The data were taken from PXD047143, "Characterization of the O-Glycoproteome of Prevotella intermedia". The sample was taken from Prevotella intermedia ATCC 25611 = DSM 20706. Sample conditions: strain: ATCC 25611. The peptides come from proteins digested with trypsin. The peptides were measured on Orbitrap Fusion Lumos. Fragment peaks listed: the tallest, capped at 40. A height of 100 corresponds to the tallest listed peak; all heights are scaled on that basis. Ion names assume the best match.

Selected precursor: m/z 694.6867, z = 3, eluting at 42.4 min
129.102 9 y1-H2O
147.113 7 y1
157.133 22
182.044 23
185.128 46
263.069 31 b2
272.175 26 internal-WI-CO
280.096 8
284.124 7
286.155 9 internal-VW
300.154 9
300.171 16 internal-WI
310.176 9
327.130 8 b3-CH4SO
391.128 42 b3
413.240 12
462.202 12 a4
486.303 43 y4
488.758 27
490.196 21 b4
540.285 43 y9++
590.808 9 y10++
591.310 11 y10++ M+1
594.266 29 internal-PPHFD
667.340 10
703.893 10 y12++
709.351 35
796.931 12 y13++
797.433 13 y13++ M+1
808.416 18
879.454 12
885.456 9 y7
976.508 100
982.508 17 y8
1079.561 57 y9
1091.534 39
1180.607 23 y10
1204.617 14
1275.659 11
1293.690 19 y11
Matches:
  DM[Oxidation]QVWIITPPHFDPNKK: confident, 99%
Elemental formula: C96H144N24O26S
Monoisotopic mass: 2081.0404 Da
Precursor mass error: -1.0 ppm
Bonds covered: 11 of 16
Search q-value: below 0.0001
Observed mass: 2081.038 Da
Looks chimeric with: IAIDPAVGLNDYK [z=2] - b2 185.13, y2 310.18, b4 413.24, y6 709.35, y7 808.42, y8 879.45, y9 976.51, y10 1091.53, y11 1204.62, y12 1275.66